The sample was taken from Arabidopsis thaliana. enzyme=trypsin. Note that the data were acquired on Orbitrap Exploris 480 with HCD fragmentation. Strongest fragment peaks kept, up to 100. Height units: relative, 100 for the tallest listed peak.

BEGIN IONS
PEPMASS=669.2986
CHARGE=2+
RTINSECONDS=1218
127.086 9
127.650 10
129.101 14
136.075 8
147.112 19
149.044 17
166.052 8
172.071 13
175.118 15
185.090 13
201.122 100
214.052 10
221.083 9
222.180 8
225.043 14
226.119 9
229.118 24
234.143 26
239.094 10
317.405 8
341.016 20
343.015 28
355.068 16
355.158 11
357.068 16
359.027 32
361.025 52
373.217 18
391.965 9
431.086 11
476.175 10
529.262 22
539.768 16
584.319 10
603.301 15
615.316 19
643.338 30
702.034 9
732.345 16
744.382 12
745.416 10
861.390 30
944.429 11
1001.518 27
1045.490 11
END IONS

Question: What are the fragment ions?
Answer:
201.122: a2
861.390: y7
229.118: b2
373.217: y3
732.345: y6
175.118: y1
603.301: y5
944.429: y8-64

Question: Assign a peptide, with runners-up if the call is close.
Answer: DITM(+15.99)EETEPTR
Match confidence: near certain

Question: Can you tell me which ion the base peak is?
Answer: What appears at m/z 201.122 is a2, namely the first 2 residues (DI), charge 1+, minus CO.

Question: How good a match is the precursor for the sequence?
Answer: The calculated m/z equals 669.2981; accordingly, the error equals +0.7 ppm.

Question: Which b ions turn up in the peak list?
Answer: b2.